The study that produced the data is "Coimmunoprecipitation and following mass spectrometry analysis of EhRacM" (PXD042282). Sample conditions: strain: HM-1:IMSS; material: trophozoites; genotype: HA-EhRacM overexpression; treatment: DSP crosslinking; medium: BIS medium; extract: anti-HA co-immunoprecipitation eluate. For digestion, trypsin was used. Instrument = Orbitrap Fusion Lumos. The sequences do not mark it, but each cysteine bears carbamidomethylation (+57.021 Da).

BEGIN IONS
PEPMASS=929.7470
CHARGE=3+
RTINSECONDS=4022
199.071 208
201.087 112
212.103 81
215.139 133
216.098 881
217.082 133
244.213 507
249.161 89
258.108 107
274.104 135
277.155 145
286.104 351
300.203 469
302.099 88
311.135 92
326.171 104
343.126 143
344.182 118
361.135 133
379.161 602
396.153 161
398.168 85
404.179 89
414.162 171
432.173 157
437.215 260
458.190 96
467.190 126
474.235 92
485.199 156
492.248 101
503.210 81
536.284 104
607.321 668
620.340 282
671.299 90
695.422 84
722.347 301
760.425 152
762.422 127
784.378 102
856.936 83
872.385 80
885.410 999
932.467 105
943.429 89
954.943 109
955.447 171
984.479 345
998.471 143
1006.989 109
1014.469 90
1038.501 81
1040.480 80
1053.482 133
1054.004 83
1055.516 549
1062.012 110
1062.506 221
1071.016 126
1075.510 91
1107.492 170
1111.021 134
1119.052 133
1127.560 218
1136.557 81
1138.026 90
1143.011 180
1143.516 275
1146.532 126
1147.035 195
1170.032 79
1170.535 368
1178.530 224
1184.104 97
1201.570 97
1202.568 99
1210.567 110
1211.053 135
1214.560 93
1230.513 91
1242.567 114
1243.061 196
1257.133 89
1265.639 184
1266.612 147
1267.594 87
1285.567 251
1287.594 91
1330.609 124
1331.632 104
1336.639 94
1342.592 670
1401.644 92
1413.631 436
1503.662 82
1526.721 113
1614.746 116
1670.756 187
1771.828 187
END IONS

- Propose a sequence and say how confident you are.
  SSEGAAAAM(ox)SHTGSLAGN(deam)DAVYDAVFDR
Chance of being right: 0.98

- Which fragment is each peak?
  199.071 (int. SE-H2O); 217.082 (int. SE); 258.108 (int. EGA); 274.104 (int. SEG); 286.104 (b3-H2O); 302.099 (int. N(deam)DA); 343.126 (b4-H2O); 361.135 (b4); 404.179 (a5); 414.162 (b5-H2O); 432.173 (b5); 437.215 (y3); 485.199 (b6-H2O); 503.210 (b6); 536.284 (y4); 607.321 (y5); 722.347 (y6); 885.410 (y7); 954.943 (y18²⁺); 955.447 (y18²⁺+i); 984.479 (y8); 1055.516 (y9); 1107.492 (y21²⁺); 1143.011 (y22²⁺); 1143.516 (y22²⁺+i); 1146.532 (y23-CH4SO²⁺); 1147.035 (y23-CH4SO²⁺+i); 1170.535 (y10); 1178.530 (y23²⁺); 1210.567 (y25-CH4SO²⁺); 1242.567 (y25²⁺); 1243.061 (y25²⁺+i); 1285.567 (y11); 1342.592 (y12); 1413.631 (y13); 1526.721 (y14); 1670.756 (y16); 1771.828 (y17)

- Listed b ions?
  b4, b5 and b6.